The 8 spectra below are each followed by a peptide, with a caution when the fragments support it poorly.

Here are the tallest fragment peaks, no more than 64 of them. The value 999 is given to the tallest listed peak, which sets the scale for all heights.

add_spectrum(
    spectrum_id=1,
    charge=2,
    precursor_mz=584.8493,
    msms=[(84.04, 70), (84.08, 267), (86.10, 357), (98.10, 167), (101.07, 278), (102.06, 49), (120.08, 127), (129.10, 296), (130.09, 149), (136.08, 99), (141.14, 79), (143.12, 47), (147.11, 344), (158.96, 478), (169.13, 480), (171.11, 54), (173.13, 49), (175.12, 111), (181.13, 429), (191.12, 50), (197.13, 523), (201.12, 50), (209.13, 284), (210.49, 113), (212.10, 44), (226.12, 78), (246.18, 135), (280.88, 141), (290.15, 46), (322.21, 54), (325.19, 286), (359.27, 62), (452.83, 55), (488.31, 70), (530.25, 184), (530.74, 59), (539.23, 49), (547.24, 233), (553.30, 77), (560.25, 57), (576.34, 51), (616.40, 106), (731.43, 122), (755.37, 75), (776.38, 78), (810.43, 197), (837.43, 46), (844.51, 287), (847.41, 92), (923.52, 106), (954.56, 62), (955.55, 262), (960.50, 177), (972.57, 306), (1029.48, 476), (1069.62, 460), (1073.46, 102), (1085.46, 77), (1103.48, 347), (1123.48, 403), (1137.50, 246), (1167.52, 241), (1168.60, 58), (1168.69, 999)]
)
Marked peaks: 147.11 (y1) | 246.18 (y2) | 359.27 (y3) | 488.31 (y4) | 616.40 (y5) | 731.43 (y6) | 844.51 (y7) | 972.57 (y8) | 197.13 (b2) | 325.19 (b3) | 553.30 (b5) | 810.43 (b7) | 923.52 (b8) | 129.10 (y1-H2O) | 130.09 (y1-NH3) | 954.56 (y8-H2O) | 955.55 (y8-NH3) | 98.10 (a1) | 169.13 (a2) | 576.34 (precursor-NH3++) | 1168.69 (precursor) | 84.04 (E-H2O immonium) | 84.08 (K-NH3 immonium) | 86.10 (L/I immonium) | 101.07 (Q immonium) | 102.06 (E immonium)
Candidates, best first:
* (+26)-VAQLDKEIVK, 0.25

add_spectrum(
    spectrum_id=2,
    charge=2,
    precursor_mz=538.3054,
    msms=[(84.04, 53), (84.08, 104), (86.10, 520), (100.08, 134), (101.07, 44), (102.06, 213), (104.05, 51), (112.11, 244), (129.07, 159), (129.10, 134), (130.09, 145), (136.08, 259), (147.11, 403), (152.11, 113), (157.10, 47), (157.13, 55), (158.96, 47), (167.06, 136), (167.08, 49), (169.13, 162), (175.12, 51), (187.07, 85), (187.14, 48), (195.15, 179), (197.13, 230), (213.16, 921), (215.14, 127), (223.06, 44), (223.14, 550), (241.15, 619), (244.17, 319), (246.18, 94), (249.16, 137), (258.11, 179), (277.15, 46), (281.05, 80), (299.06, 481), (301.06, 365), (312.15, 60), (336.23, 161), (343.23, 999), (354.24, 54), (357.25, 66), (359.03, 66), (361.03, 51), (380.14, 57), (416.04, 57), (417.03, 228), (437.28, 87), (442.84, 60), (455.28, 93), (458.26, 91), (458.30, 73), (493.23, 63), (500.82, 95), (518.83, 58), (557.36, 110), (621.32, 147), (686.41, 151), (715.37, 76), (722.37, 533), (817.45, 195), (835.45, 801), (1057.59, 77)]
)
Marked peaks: 147.11 (y1) | 246.18 (y2) | 343.23 (y3) | 458.26 (y4) | 621.32 (y5) | 722.37 (y6) | 835.45 (y7) | 241.15 (b2) | 354.24 (b3) | 455.28 (b4) | 129.10 (y1-H2O) | 130.09 (y1-NH3) | 817.45 (y7-H2O) | 223.14 (b2-H2O) | 336.23 (b3-H2O) | 437.28 (b4-H2O) | 715.37 (b6-H2O) | 112.11 (a1) | 213.16 (a2) | 169.13 (int. PV-CO) | 187.14 (int. TL-CO) | 197.13 (int. PV) | 215.14 (int. TL) | 312.15 (int. DPV) | 380.14 (int. TYD) | 493.23 (int. LTYD) | 84.08 (K-NH3 immonium) | 86.10 (L/I immonium) | 136.08 (Y immonium)
Candidates, best first:
* (+26)-LTLTYDPVK, 0.85
Calculated mass: 1074.5961 Da
Precursor error: +0.1 ppm
Explained intensity: 66%
From protein: ABC uptake transporter, substrate-binding protein (NVIE_024150, A0A060HND3)
Location: 312-320

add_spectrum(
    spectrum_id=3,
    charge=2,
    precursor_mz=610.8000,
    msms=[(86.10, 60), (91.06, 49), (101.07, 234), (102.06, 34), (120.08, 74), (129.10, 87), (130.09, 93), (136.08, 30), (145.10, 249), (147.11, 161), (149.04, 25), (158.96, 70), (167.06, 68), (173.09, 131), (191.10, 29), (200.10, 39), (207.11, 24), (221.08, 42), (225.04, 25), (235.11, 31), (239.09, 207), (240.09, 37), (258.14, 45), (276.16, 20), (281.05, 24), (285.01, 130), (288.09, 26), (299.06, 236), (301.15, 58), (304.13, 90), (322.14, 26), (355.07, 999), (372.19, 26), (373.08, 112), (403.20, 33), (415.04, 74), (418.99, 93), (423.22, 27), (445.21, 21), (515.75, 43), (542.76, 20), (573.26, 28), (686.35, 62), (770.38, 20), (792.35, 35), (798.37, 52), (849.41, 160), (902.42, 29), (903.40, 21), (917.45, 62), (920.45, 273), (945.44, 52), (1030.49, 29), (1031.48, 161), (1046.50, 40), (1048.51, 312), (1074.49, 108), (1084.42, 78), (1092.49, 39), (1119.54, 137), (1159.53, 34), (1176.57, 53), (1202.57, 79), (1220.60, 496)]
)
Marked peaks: no assignments
Candidates, best first: no reliable match

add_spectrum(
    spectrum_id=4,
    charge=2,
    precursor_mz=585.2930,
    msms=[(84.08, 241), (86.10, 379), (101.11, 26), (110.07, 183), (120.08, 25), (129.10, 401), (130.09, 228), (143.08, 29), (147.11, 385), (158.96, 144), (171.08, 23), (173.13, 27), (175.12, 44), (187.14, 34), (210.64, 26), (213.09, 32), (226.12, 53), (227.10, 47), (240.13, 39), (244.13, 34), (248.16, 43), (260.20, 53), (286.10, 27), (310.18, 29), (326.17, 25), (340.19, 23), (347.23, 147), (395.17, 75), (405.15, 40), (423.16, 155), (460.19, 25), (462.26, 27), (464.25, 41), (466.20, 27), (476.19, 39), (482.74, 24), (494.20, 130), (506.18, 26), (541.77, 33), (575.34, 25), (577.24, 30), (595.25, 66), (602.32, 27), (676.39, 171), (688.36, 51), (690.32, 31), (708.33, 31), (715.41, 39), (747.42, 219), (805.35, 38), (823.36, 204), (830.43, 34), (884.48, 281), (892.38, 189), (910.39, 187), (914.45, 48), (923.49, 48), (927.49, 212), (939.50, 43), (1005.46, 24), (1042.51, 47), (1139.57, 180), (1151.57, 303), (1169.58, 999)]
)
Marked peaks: 147.11 (y1) | 260.20 (y2) | 347.23 (y3) | 462.26 (y4) | 575.34 (y5) | 676.39 (y6) | 747.42 (y7) | 884.48 (y8) | 171.08 (b2) | 286.10 (b3) | 423.16 (b4) | 494.20 (b5) | 595.25 (b6) | 708.33 (b7) | 823.36 (b8) | 910.39 (b9) | 129.10 (y1-H2O) | 130.09 (y1-NH3) | 405.15 (b4-H2O) | 476.19 (b5-H2O) | 577.24 (b6-H2O) | 690.32 (b7-H2O) | 805.35 (b8-H2O) | 892.38 (b9-H2O) | 1005.46 (b10-H2O) | 143.08 (a2) | 395.17 (a4) | 466.20 (a5) | 1169.58 (precursor) | 84.08 (K-NH3 immonium) | 86.10 (L/I immonium) | 101.11 (K immonium) | 110.07 (H immonium)
Candidates, best first:
* (+26)-SGDHATLDSIK, 0.75

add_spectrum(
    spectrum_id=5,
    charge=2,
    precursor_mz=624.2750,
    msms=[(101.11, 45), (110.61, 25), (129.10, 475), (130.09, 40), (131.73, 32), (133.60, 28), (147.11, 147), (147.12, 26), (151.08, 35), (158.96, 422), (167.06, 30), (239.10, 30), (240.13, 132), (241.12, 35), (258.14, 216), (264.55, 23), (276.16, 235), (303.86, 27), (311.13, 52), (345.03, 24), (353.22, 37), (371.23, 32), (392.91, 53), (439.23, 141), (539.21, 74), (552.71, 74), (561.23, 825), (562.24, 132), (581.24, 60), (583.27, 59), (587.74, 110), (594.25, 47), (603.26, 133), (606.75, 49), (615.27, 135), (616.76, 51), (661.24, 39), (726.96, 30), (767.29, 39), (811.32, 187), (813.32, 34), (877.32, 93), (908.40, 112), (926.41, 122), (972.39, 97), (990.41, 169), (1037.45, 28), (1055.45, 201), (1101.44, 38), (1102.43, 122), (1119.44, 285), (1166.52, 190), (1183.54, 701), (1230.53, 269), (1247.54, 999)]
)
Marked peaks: 147.11 (y1) | 276.16 (y2) | 661.24 (y5) | 877.32 (y7) | 990.41 (y8) | 1119.44 (y9) | 258.14 (b2) | 371.23 (b3) | 972.39 (b8) | 1101.44 (b9) | 129.10 (y1-H2O) | 130.09 (y1-NH3) | 813.32 (y7-CH4SO) | 926.41 (y8-CH4SO) | 1055.45 (y9-CH4SO) | 1102.43 (y9-NH3) | 240.13 (b2-H2O) | 241.12 (b2-NH3) | 353.22 (b3-H2O) | 908.40 (b8-CH4SO) | 101.11 (a1) | 615.27 (precursor-H2O++) | 1247.54 (precursor)
Candidates, best first:
* KELTDTM(ox)DEK with a sodium ion in place of a proton (+21.982 Da); the site is not settled, 0.90
From protein: succinate dehydrogenase (sdhA, A0A060HMQ1)
Location: 447-456

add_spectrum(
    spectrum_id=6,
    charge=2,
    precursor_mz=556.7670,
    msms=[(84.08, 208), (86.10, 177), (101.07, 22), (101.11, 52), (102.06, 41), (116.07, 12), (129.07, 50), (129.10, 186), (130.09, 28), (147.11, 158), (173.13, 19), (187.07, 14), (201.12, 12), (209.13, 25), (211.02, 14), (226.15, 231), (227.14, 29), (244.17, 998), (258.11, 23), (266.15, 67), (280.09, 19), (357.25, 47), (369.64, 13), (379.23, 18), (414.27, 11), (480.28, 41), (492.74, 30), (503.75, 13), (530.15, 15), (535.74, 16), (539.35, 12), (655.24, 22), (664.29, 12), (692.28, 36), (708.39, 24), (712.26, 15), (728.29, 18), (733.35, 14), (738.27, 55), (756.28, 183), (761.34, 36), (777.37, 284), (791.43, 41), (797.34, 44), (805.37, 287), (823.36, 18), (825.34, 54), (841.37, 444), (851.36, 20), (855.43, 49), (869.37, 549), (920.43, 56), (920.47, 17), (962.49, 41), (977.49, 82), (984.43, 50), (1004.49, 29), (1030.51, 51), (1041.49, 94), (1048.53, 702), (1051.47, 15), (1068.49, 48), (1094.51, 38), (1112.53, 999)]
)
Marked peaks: 147.11 (y1) | 244.17 (y2) | 357.25 (y3) | 708.39 (y6) | 855.43 (y7) | 492.74 (y8++) | 1041.49 (y9) | 129.07 (b2) | 258.11 (b3) | 655.24 (b6) | 756.28 (b7) | 869.37 (b8) | 129.10 (y1-H2O) | 130.09 (y1-NH3) | 226.15 (y2-H2O) | 227.14 (y2-NH3) | 539.35 (y5-H2O) | 791.43 (y7-CH4SO) | 920.47 (y8-CH4SO) | 977.49 (y9-CH4SO) | 692.28 (b7-CH4SO) | 738.27 (b7-H2O) | 805.37 (b8-CH4SO) | 851.36 (b8-H2O) | 101.07 (a2) | 728.29 (a7) | 841.37 (a8) | 1112.53 (precursor) | 84.08 (K-NH3 immonium) | 86.10 (L/I immonium) | 101.11 (K immonium) | 102.06 (E immonium)
Candidates, best first:
* AGEM(ox)EVTLPK with a sodium ion in place of a proton (+21.982 Da); the site is not settled, 0.90
From protein: Putative Copper binding protein, plastocyanin/azurin family (NVIE_014370, A0A060HJH3)
Location: 185-194

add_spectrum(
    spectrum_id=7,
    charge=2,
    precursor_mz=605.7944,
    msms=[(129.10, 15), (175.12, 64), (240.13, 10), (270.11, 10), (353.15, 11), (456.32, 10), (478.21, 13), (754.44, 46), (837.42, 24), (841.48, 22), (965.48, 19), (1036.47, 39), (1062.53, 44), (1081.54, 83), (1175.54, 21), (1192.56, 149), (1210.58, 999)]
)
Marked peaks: no assignments
Candidates, best first: unknown

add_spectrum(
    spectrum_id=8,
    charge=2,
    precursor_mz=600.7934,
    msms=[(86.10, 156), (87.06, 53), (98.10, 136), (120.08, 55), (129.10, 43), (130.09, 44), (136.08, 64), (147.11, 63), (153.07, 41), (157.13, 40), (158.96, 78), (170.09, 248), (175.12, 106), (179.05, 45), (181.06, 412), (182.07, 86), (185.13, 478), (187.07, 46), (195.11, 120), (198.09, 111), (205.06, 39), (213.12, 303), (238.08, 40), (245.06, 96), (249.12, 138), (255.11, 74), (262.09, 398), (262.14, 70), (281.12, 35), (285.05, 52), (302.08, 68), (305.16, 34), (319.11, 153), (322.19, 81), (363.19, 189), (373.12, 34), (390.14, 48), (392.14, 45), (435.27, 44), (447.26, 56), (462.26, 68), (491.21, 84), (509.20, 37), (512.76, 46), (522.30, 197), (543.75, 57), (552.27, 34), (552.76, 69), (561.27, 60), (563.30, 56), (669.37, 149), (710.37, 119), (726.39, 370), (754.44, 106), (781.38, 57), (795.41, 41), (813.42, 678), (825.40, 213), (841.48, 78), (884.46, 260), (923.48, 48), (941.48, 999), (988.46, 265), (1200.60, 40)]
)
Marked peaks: 147.11 (y1) | 262.14 (y2) | 363.19 (y3) | 462.26 (y4) | 563.30 (y5) | 710.37 (y6) | 825.40 (y7) | 988.46 (y8) | 213.12 (b2) | 491.21 (b4) | 129.10 (y1-H2O) | 130.09 (y1-NH3) | 195.11 (b2-H2O) | 98.10 (a1) | 185.13 (a2) | 120.08 (F immonium) | 136.08 (Y immonium)
Candidates, best first:
* (+26)-VSYDFTVTDK, 0.85
Calculated mass: 1199.5710 Da
Precursor error: +1.0 ppm
Explained intensity: 28%
From protein: Uncharacterized protein (NVIE_027290, A0A060HPE4)
Location: 375-384

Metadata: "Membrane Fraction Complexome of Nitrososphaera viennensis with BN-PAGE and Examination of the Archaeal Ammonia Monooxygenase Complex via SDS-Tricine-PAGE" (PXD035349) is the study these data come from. The material is from Nitrososphaera viennensis EN76. Protease for the digest: trypsin. What were the spectra measured on? Q Exactive HF. The peak lists were processed by MaxQuant, which moves fragments of known charge to their 1+ m/z.